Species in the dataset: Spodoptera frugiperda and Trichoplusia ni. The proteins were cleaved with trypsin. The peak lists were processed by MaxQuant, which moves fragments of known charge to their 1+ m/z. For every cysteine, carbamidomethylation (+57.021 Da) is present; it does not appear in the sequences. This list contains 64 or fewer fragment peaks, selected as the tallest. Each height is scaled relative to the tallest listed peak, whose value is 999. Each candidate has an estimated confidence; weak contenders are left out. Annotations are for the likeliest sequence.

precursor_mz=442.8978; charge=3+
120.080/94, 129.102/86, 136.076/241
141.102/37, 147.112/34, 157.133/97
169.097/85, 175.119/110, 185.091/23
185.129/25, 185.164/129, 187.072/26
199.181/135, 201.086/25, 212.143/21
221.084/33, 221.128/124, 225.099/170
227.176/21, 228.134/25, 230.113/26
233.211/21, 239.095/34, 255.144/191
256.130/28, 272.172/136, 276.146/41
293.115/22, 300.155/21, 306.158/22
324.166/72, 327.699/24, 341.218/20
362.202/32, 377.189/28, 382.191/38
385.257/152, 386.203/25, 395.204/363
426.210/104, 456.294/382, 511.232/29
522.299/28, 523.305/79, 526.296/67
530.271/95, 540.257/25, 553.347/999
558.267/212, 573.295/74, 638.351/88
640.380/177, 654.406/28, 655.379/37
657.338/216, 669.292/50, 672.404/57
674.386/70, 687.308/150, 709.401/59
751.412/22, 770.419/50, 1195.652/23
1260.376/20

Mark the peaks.
175.12 = y1 +R, 272.17 = y2 +P, 385.26 = y3 +L, 456.29 = y4 +A, 553.35 = y5 +P, 640.38 = y6 +S, 225.10 = b2 +HS, 324.17 = b3 +V, 395.20 = b4 +A, 558.27 = b5 +Y, 687.31 = b6 +E, 255.14 = y2-17, 751.41 = y7-18, 306.16 = b3-18, 377.19 = b4-18, 540.26 = b5-18, 530.27 = a5, 141.10 = internal PA-28, 157.13 = internal AL-28, 169.10 = internal PA, 185.09 = internal SP, 185.13 = internal AL, 256.13 = internal SPA, 293.12 = internal YE, 136.08 = imm. Y

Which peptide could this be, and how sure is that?
  HSVAYESPALPR, probability 0.99

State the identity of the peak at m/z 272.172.
It is y2 at m/z 272.172: the last 2 residues (PR), charge 1+.

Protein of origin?
Rho guanine nucleotide exchange factor 2 isoform X2 (LOC118279249, A0A9R0EYY2, Spodoptera frugiperda), residues 995 to 1006 (shared; other genes: 3).

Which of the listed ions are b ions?
b2, b3, b4, b5 and b6.

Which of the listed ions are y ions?
y1, y2, y3, y4, y5 and y6.